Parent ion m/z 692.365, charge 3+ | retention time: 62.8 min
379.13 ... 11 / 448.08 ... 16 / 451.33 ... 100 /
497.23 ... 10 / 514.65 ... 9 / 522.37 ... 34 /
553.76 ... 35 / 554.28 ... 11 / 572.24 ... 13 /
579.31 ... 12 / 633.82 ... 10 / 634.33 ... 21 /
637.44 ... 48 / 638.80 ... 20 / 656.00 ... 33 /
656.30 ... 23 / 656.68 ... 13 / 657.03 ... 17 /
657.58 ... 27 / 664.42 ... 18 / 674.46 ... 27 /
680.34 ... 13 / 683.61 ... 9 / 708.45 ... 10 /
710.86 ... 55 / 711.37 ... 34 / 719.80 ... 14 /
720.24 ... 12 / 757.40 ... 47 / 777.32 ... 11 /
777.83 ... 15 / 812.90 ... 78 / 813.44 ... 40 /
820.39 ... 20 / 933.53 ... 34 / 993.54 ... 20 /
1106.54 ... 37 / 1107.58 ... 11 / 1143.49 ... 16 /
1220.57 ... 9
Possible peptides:
#1 (+304.21)-ETDTELIC(+57.02)TADAK(+304.21) | near certain
Molecular formula: C75[13C]14H149N17[15N]4O32S; Calculated monoisotopic mass: 2074.0749 Da; Matched intensity: 48%; Cleavages seen: 7 of 12; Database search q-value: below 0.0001; Source protein: UPF0434 protein KY5_3192c (KY5_3192c, A0A291Q8T6); Order taken from the database: E1-L6
Peaks accounted for:
y1: 451.33
b12++: 812.90
b10-H2O++: 710.86
y3: 637.44
b7: 1106.54
b7++: 553.76
y2: 522.37
b6: 993.54
b11++: 777.83
b10++: 719.80
b7 M+1: 1107.58
b6++: 497.23
b8++: 633.82
y4: 708.45

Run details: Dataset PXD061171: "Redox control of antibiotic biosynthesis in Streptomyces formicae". The sample was prepared from Streptomyces formicae. The sample: material: whole-cell biomass; medium: SFM agar; time: 5 days growth. Cleavage enzyme: trypsin. Fragmentation: CID; instrument: Orbitrap Eclipse. Fragments were measured at unit resolution, so match them within 0.5 m/z.